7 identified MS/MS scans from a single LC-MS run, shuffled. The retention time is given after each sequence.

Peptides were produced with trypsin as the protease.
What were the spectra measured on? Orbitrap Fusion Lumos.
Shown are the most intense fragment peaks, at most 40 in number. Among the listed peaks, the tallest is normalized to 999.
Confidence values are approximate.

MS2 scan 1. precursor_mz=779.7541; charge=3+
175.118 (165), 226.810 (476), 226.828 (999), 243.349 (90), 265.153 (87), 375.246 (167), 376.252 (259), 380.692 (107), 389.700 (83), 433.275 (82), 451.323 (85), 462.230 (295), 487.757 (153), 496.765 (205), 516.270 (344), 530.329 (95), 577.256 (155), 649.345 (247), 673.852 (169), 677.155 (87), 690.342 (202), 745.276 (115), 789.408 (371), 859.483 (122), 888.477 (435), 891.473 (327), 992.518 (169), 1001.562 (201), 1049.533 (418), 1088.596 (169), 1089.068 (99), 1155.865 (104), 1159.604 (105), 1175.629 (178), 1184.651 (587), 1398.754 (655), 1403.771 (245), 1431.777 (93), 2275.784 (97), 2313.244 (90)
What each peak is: y1 (175.118), b1 (433.275), y4 (462.230), y5 (577.256), b3 (649.345), y6 (690.342), y7 (789.408), y8 (888.477), b5 (891.473), b6 (992.518), y9 (1001.562), b7 (1049.533), y10 (1088.596), y11 (1175.629), b11-H2O (1431.777)
Top hit: (tmtpro)-QTDELTGLSSLVVLDSAER
Chance of being right: 0.99
Other contenders: nothing close
Eluted at 85.8 min

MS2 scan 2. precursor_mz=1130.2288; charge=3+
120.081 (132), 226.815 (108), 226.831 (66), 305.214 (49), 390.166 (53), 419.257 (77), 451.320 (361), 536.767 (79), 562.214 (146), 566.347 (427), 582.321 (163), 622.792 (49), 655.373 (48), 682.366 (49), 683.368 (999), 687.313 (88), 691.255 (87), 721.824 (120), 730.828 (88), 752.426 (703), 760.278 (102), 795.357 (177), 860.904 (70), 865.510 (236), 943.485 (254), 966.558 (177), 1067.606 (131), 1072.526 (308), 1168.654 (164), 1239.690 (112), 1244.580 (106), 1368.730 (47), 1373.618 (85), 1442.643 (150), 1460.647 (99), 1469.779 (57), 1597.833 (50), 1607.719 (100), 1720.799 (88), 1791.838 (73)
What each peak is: F immonium (120.081), whole tag (305.214), int. PYE (390.166), b1 (419.257), y1 (451.320), int. PYEGD (562.214), y2 (566.347), b2 (582.321), a3 (655.373), b3 (683.368), int. PYEGDE (691.255), y3 (752.426), y4 (865.510), b5 (943.485), y5 (966.558), y6 (1067.606), b6 (1072.526), y7 (1168.654), y8 (1239.690), b8 (1244.580), y9 (1368.730), b9 (1373.618), b10-H2O (1442.643), b10 (1460.647), y10 (1469.779), y12 (1597.833), b11 (1607.719), b12 (1720.799), b13 (1791.838)
Top hit: (tmtpro)-NYTPYEGDESFLAGATEATTTLWDK(tmtpro)
Chance of being right: 0.99
Other contenders: nothing close
Eluted at 89.3 min

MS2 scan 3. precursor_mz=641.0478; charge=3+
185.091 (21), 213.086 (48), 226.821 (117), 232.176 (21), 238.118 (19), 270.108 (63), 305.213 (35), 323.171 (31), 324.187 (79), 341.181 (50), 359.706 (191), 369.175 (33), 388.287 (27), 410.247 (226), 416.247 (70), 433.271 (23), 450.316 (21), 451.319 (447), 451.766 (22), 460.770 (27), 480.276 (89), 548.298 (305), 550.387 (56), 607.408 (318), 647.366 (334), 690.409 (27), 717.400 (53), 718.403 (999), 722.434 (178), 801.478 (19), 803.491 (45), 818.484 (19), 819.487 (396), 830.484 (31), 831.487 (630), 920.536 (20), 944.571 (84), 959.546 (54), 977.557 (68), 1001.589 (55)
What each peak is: int. PD-CO (185.091), int. PD (213.086), int. PDG (270.108), whole tag (305.213), int. PDGV (369.175), y5 2+ (410.247), b2 (433.271), y1 (451.319), y6-H2O 2+ (451.766), y6 2+ (460.770), y7-H2O 2+ (480.276), b3 (548.298), y2 (550.387), y3 (607.408), b4 (647.366), a5 (690.409), b5 (718.403), y4 (722.434), y5-H2O (801.478), a6 (803.491), y5 (819.487), b6 (831.487), y6 (920.536), b7 (944.571), y7-H2O (959.546), y7 (977.557), b8 (1001.589)
Top hit: (tmtpro)-GADVALIGTPDGVK(tmtpro)
Chance of being right: 0.99
Other contenders: nothing close
Eluted at 69.3 min

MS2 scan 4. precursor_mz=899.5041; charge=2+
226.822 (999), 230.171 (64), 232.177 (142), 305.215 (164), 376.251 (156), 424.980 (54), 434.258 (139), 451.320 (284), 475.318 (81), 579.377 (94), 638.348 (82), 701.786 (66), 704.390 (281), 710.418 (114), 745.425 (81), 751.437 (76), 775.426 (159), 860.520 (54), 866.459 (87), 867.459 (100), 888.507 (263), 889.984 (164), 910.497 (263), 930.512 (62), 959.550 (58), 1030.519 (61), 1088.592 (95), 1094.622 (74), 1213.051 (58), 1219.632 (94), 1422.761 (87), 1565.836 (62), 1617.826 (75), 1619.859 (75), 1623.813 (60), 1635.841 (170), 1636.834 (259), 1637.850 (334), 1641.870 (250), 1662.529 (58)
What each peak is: whole tag (305.215), b1 (376.251), y1 (451.320), b2 (475.318), y2 (579.377), b4 (704.390), y3 (710.418), b5 (775.426), a6 (860.520), b6 (888.507), y5 (910.497), b7 (959.550), b8 (1088.592), y7 (1094.622), b9 (1219.632), y10 (1422.761)
Top hit: (tmtpro)-AVNDAIAEMQK(tmtpro)
Chance of being right: 0.99
Other contenders: nothing close
Eluted at 67.2 min

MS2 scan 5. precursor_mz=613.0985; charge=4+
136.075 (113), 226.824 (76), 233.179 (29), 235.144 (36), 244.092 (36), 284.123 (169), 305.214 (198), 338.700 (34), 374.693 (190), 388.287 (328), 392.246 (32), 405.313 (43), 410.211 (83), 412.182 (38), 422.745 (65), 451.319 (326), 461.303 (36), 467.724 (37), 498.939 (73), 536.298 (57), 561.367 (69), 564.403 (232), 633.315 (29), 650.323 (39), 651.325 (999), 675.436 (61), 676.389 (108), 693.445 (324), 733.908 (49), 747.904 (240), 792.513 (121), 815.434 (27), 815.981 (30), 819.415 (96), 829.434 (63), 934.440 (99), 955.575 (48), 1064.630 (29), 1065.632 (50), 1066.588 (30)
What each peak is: Y immonium (136.075), int. DQ (244.092), int. DPA (284.123), whole tag (305.214), b1 (392.246), int. PADQ (412.182), y1 (451.319), b3 (536.298), int. QK(tmtpro) (561.367), y2 (564.403), b4-H2O (633.315), b4 (651.325), y3-H2O (675.436), int. DQK(tmtpro) (676.389), y3 (693.445), b9 2+ (747.904), y4 (792.513), y8 2+ (815.981), b6 (819.415), b10 2+ (829.434), b7 (934.440), y5 (955.575)
Top hit: (tmtpro)-SSGDPADQK(tmtpro)YVELK(tmtpro)
Chance of being right: 0.99
Other contenders: nothing close
Eluted at 59.4 min

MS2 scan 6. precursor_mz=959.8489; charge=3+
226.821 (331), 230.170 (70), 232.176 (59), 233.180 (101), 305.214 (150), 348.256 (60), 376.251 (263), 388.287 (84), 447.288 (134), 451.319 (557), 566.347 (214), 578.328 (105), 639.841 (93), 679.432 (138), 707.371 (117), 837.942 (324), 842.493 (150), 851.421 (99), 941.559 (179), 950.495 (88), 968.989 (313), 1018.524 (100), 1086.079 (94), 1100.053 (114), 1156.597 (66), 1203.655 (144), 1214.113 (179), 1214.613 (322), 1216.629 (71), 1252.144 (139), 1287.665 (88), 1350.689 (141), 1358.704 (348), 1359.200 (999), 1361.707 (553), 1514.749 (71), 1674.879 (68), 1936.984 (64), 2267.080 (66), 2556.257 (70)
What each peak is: whole tag (305.214), a1 (348.256), b1 (376.251), b2 (447.288), y1 (451.319), y2 (566.347), b3 (578.328), b10 2+ (639.841), y3 (679.432), b4 (707.371), b14 2+ (837.942), y4 (842.493), b6 (851.421), y5 (941.559), b7 (950.495), b16 2+ (968.989), b17 2+ (1018.524), y17 2+ (1086.079), b18 2+ (1100.053), b19 2+ (1156.597), y7 (1203.655), b20 2+ (1214.113), b20 2+ 13C (1214.613), b11-NH3 (1358.704), b14 (1674.879), b16 (1936.984)
Top hit: (tmtpro)-AAMESGVATRPIADFDVYIDK(tmtpro)
Chance of being right: 0.99
Other contenders: nothing close
Eluted at 81.7 min

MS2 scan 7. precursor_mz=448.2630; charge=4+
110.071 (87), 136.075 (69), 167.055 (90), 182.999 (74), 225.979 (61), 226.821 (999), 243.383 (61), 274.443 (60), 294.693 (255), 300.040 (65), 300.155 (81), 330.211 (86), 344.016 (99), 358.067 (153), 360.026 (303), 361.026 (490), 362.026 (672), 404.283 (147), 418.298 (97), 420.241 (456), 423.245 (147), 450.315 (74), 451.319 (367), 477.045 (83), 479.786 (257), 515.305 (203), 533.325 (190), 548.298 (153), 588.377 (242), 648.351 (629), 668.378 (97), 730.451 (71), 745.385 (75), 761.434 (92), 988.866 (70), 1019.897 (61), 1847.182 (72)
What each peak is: H immonium (110.071), y2 2+ (294.693), int. DLA (300.155), y3 2+ (330.211), b1 (420.241), y5 2+ (423.245), y1 (451.319), y6 2+ (479.786), y7 2+ (515.305), b2 (533.325), y2 (588.377), b3 (648.351), y4 (730.451), b4 (761.434)
Top hit: (tmtpro)-DIDLALDAAHK(tmtpro)
Chance of being right: 0.99
Other contenders: nothing close
Eluted at 68.0 min